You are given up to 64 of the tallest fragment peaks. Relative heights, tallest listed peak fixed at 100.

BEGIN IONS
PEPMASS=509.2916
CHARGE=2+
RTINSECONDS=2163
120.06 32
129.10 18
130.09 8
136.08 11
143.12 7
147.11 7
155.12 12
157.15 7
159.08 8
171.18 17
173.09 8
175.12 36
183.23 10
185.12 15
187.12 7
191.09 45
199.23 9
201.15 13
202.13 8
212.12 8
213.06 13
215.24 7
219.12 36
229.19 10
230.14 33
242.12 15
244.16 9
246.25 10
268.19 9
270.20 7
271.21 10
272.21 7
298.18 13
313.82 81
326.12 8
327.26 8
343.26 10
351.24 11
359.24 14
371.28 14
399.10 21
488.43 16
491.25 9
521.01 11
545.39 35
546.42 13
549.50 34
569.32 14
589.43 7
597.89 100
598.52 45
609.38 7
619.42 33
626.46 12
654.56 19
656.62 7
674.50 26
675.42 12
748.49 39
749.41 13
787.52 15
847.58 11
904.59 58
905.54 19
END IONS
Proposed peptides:
  IGVEMSLLR [99%]
Calculated mass: 1016.5689 Da | Precursor mass error: -0.2 ppm | Share of listed intensity explained: 24% | Bond coverage: 6 of 8 | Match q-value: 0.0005 | Precursor neutral mass: 1016.569 Da | Residues the ladder does not order: S6-L8
Marked peaks: a2 at 143.12 | y1-H2O at 157.15 | b2 at 171.18 | y1 at 175.12 | y2-NH3 at 271.21 | a4 at 371.28 | y4 at 488.43 | a6 at 589.43 | y5 at 619.42 | y6 at 748.49 | y6 13C at 749.41 | y7 at 847.58 | y8 at 904.59 | y8 13C at 905.54

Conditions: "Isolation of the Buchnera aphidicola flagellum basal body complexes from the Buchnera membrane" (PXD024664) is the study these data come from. The origin of the sample is Buchnera aphidicola str. APS (Acyrthosiphon pisum). Experimental condition: strain: APS (symbiont of Acyrthosiphon pisum); material: Buchnera cells isolated from pea aphids; host: Acyrthosiphon pisum line LSR1, 4th instar. For digestion, trypsin was used. MS used: Orbitrap Fusion. MS2 resolution: low (0.5 m/z tolerance).